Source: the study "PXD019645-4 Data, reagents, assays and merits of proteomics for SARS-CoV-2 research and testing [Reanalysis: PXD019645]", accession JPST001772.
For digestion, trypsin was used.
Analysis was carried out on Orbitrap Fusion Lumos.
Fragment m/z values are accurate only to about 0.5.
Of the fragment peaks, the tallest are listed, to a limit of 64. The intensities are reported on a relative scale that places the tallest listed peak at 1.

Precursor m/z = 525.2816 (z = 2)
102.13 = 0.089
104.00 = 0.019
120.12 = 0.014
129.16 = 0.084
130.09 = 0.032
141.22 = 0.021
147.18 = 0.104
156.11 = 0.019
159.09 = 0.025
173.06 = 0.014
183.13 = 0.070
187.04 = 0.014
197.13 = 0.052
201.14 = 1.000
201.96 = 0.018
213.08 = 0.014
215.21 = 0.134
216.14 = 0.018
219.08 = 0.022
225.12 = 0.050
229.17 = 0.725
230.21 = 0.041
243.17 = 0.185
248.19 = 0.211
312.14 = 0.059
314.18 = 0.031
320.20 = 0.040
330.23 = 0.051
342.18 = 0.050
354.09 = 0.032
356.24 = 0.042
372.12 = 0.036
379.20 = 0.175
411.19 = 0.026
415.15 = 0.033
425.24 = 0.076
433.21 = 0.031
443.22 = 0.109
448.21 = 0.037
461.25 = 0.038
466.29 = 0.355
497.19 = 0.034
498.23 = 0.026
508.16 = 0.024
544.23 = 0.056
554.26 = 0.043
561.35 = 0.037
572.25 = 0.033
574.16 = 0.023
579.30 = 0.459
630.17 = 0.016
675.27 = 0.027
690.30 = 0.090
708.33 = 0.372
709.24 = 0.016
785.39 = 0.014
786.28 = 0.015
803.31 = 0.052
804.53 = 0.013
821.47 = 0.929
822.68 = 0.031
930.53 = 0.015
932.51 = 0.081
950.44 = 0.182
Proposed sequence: VELELSMTK
Chance of being right: 0.99
Share of listed intensity explained: 75%
Bond coverage: 8 of 8
Observed mass: 1048.549 Da
Order not fixed by the main ion series: none
Ions assigned: a2 201.14; y7 821.47; b2 229.17; y5 579.30; y6 708.33; y4 466.29; y2 248.19; y8 950.44; y3 379.20; a4 443.22; y1 147.18; y6-H2O 690.30; y1-H2O 129.16; y8-H2O 932.51; b3 342.18; y4-H2O 448.21; y5-H2O 561.35; a3 314.18; y7^2+ 411.19; y6 isotope 709.24